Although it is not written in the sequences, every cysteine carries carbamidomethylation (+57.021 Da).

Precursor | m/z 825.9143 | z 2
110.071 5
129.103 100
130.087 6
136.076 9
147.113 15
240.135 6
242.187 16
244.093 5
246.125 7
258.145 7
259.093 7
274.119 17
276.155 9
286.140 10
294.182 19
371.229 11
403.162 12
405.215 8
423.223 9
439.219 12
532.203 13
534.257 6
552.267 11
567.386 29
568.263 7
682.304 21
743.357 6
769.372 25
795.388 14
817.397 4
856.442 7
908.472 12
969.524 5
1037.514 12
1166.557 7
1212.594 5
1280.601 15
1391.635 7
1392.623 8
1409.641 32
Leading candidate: IKENEELINEYEK
Match confidence: 0.99
Precursor mass error: -0.5 ppm; Bonds covered: 12 of 12; Source protein: Spectrin beta chain (LOC116290061, A0A6P8HCV3); Precursor neutral mass: 1649.814 Da; Residues whose order the peaks leave open: none
Ions assigned: y1-H2O (129.103); y11 (1409.641); y12++ (769.372); y5 (682.304); b2 (242.187); y1 (147.113); y10 (1280.601); y6 (795.388); y7 (908.472); y8 (1037.514); y3 (439.219); b3 (371.229); y2 (276.155); immonium Y (136.076); y11-NH3 (1392.623); b7 (856.442); y2-H2O (258.145); int(EE) (259.093); y9 (1166.557); y4 (568.263); y11-H2O (1391.635); b6 (743.357); y1-NH3 (130.087); b8 (969.524); int(EN) (244.093); precursor-NH3++ (817.397)

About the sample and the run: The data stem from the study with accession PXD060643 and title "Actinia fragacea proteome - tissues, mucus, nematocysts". The sample was taken from Actinia fragacea. The proteins were cleaved with trypsin. Fragment spectra were generated by HCD and measured on Q Exactive HF.